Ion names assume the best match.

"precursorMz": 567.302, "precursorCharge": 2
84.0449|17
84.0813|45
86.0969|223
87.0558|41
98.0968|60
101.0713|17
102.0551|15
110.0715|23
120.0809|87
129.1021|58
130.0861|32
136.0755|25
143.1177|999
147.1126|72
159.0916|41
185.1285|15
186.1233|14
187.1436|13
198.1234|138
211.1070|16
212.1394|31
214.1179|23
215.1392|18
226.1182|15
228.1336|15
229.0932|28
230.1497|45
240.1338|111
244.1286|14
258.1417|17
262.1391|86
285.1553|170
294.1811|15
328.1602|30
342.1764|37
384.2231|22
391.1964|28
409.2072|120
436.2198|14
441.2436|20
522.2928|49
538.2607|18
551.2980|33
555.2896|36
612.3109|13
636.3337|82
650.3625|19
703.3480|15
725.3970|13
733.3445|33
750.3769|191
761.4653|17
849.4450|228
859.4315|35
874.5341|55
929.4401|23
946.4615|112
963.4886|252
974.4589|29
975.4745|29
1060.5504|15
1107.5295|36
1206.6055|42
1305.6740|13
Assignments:
m/z 147.1126: y1
m/z 262.1391: y2
m/z 409.2072: y3
m/z 522.2928: y4
m/z 636.3337: y5
m/z 750.3769: y6
m/z 849.4450: y7
m/z 963.4886: y8
m/z 285.1553: b2
m/z 384.2231: b3
m/z 612.3109: b5
m/z 725.3970: b6
m/z 129.1021: y1-H2O
m/z 130.0861: y1-NH3
m/z 244.1286: y2-H2O
m/z 391.1964: y3-H2O
m/z 733.3445: y6-NH3
m/z 946.4615: y8-NH3
m/z 143.1177: a1
m/z 186.1233: internal NV-CO
m/z 214.1179: internal NV
m/z 228.1336: internal NL
m/z 229.0932: internal NN
m/z 328.1602: internal NVN
m/z 342.1764: internal NNL
m/z 441.2436: internal VNNL
m/z 84.0813: Imm-K-NH3
m/z 86.0969: Imm-L/I
m/z 87.0558: Imm-N
m/z 120.0809: Imm-F
Putative IDs:
  [Carbamidomethyl]-LNVNNLFDK: 85%
Modified residues: carbamidomethylation on the N-terminus | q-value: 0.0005 | Precursor neutral mass: 1132.589 Da

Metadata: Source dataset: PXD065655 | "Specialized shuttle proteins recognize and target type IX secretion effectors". The sample was prepared from Flavobacterium johnsoniae. Recorded for this sample: strain: CJ1827 (streptomycin-resistant derivative of ATCC 17061); material: cell lysate; medium: Casitone Yeast Extract (CYE); extract: anti-GFP co-immunoprecipitation after DSSO cross-linking. The digest was prepared with trypsin. The instrument used was Q Exactive Plus. Multiply charged fragments may be listed at their singly charged m/z, since the data were charge-deconvoluted.